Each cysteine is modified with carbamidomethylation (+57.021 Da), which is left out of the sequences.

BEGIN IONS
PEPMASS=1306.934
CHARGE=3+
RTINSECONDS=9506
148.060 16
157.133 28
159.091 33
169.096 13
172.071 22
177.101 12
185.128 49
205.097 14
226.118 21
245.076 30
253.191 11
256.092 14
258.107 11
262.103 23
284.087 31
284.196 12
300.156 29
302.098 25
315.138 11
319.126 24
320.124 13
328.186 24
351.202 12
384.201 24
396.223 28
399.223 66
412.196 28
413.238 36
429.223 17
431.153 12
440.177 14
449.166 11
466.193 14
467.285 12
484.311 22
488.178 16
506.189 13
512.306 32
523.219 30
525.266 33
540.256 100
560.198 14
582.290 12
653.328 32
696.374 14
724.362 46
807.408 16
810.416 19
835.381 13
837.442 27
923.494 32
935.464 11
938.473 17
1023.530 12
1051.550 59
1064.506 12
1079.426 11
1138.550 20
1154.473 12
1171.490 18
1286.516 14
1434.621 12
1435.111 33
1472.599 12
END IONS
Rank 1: ALVDLPAGWQPGIQEGAALWDEEWDKFEDEGFGNE, 90%
Chemical formula: C178H248N42O59; Intensity explained: 62%; Termini: one end was not made by the enzyme; Stretches of unproven order: A1-L2, P6-W9, P11-E23, K26-E30
Matched peaks: 148.060 y1; 157.133 a2; 159.091 Imm-W; 185.128 b2; 226.118 PAG internal; 245.076 y2-NH3; 258.107 EGA internal; 262.103 y2; 284.196 b3; 302.098 y3-NH3; 319.126 y3; 328.186 LVD internal; 396.223 QPGI internal; 399.223 b4; 412.196 WQP internal; 431.153 WDE internal; 449.166 y4-NH3; 466.193 y4; 484.311 a5; 506.189 y5-NH3; 512.306 b5; 523.219 y5; 525.266 PGIQE internal; 540.256 PAGWQ internal; 560.198 WDEE internal; 582.290 PGIQEG internal; 923.494 b9; 1051.550 b10; 1154.473 y10-NH3; 1171.490 y10; 1286.516 y11; 1434.621 y25 2+; 1435.111 y25 2+ isotope; 1472.599 y12

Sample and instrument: This one is from Arabidopsis thaliana. Proteins were subjected to digestion with trypsin.